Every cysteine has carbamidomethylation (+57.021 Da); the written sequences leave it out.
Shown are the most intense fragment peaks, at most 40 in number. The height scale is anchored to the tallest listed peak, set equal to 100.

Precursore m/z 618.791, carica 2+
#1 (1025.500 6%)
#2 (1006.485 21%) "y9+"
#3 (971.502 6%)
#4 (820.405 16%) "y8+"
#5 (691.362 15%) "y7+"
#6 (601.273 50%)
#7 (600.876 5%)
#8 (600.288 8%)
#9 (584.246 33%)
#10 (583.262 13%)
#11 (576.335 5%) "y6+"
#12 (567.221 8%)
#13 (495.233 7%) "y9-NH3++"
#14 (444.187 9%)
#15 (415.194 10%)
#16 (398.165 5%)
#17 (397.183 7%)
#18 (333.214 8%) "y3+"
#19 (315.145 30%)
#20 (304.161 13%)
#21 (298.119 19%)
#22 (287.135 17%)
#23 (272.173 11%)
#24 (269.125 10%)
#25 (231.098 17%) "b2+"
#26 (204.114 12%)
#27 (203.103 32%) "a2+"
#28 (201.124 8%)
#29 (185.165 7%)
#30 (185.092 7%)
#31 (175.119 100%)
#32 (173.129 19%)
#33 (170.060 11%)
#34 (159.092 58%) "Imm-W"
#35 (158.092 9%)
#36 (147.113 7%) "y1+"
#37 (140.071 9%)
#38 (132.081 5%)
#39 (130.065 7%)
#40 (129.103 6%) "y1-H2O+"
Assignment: TEWEDGSVSVK
Probability: 0.99
Mods: none
Molecular formula: C53H81N13O21
Calculated mass: 1235.5670 Da
Cleavages seen: 6 of 10
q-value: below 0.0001

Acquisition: Experimental condition: organism: Arabidopsis thaliana; strain: Col-0; material: purified chloroplasts from rosette leaves; time: about 9 weeks after sowing; medium: potting mix, short day (10 h light); extract: PreOmics iST lysis, S-trap tryptic digest. Cleavage enzyme: trypsin. MS instrument: Q Exactive HF | fragmentation: HCD.